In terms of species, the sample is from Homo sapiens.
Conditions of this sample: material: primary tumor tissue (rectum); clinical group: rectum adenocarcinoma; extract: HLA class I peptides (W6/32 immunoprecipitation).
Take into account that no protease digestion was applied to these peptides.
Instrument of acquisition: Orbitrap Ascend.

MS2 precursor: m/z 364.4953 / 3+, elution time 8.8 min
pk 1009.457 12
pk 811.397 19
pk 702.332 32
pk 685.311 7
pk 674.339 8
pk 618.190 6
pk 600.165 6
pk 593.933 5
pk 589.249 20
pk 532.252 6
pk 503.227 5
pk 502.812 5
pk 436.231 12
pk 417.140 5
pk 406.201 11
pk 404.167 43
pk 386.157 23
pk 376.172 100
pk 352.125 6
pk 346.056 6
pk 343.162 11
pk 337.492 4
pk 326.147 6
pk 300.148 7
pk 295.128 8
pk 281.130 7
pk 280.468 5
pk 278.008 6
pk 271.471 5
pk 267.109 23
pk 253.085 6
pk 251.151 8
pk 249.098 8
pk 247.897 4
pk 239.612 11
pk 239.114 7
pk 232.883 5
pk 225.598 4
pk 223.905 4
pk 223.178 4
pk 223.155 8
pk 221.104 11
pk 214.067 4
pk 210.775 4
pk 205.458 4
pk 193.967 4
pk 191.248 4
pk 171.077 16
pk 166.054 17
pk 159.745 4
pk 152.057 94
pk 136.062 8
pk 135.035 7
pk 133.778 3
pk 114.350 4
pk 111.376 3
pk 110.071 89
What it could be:
1) HEHGQLHSM[Oxidation] [0.99]
Modified residues: oxidation on M9
Molecular formula: C44H66N16O15S
Precursor mass error: +2.4 ppm
Share of listed intensity explained: 58%
Species: Homo sapiens
Measured neutral mass: 1090.464 Da
Residues whose order the peaks leave open: H1-E2, G4-Q5
Explained peaks:
imm H: 110.071
y1: 166.054
LH-CO internal: 223.155
a2: 239.114
b2-H2O: 249.098
LH internal: 251.151
y2: 253.085
b2: 267.109
b5 2+: 295.128
y3-CH4SO: 326.147
precursor-CH4SO 3+: 343.162
a3: 376.172
b3-H2O: 386.157
b3: 404.167
HGQL internal: 436.231
y4: 503.227
b5: 589.249
a6: 674.339
b6-NH3: 685.311
b6: 702.332